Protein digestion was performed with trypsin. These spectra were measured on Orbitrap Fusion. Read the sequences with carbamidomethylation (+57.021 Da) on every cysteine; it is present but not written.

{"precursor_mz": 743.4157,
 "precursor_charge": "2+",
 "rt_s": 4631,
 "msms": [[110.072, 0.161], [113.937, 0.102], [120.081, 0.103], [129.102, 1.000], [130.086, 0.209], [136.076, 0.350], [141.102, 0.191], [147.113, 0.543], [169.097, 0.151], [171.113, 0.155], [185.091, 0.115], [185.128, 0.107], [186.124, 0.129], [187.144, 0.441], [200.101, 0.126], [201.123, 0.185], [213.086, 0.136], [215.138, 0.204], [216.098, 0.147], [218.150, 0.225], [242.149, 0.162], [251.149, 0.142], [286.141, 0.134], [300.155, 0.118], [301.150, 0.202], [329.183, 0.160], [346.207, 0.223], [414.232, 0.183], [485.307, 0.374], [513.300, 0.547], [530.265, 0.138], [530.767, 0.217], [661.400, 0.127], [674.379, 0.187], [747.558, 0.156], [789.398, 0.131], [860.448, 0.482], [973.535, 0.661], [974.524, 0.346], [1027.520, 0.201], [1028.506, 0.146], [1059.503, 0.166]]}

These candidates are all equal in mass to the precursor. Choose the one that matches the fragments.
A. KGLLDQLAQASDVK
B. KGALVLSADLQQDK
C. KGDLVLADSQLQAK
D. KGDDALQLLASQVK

C, i.e. KGDLVLADSQLQAK. Tally of matched b and y ions: 2 for A, 2 for B, 11 for C and 3 for D.

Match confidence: 0.99
Fragment annotation: 147.113 y1 | 218.150 y2 | 346.207 y3 | 674.379 y6 | 789.398 y7 | 860.448 y8 | 973.535 y9 | 186.124 b2 | 301.150 b3 | 414.232 b4 | 513.300 b5 | 129.102 y1-18 | 130.086 y1-17 | 201.123 y2-17 | 329.183 y3-17 | 169.097 b2-17 | 485.307 a5 | 185.128 internal-LA | 200.101 internal-QA | 216.098 internal-SQ | 242.149 internal-QL | 286.141 internal-GDL | 300.155 internal-LAD